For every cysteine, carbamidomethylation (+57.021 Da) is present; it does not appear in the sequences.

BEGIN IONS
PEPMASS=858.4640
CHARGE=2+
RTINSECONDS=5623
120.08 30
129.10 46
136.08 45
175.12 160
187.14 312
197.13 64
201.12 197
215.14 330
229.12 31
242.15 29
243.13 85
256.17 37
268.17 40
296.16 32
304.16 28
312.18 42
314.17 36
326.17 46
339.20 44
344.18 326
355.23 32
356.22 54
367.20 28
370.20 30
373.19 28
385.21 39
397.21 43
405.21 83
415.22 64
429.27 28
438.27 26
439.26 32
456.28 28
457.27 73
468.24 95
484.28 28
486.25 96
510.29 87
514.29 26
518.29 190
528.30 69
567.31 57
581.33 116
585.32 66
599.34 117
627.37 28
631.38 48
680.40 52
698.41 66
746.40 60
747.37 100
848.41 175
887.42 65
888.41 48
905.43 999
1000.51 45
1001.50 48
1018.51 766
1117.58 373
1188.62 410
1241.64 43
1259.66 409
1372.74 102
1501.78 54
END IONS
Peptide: TLEIAAVLGTNDITER
Match probability: 0.99
Mods: none
Mass error: +1.9 ppm
Intensity explained: 86%
Backbone bonds with an ion: 13 of 15
Source protein: Phosphoenolpyruvate-protein phosphotransferase (ptsI, P45595)
Organism: Streptococcus mutans
Peak labels:
175.12	y1
304.16	y2
405.21	y3
518.29	y4
747.37	y6
848.41	y7
905.43	y8
1018.51	y9
1117.58	y10
1188.62	y11
1259.66	y12
1372.74	y13
1501.78	y14
215.14	b2
344.18	b3
457.27	b4
528.30	b5
599.34	b6
698.41	b7
887.42	y8-H2O
888.41	y8-NH3
1000.51	y9-H2O
1001.50	y9-NH3
1241.64	y12-H2O
197.13	b2-H2O
326.17	b3-H2O
439.26	b4-H2O
510.29	b5-H2O
581.33	b6-H2O
680.40	b7-H2O
187.14	a2
429.27	a4
201.12	int(DI-CO)
229.12	int(DI)
242.15	int(AAV)
243.13	int(LE)
256.17	int(IAA)
296.16	int(EIA-H2O)
314.17	int(EIA)
355.23	int(IAAV)
356.22	int(LEI)
385.21	int(EIAA)

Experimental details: Origin (species): Streptococcus mutans serotype C. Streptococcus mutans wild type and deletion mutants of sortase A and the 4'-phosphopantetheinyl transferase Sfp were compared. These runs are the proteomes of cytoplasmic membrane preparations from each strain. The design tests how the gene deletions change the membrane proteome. Sample conditions: material: cytoplasmic membrane; medium: Terleckyj defined medium; genotype: srtA deletion. Proteins were subjected to digestion with trypsin. Instrument: Q Exactive HF.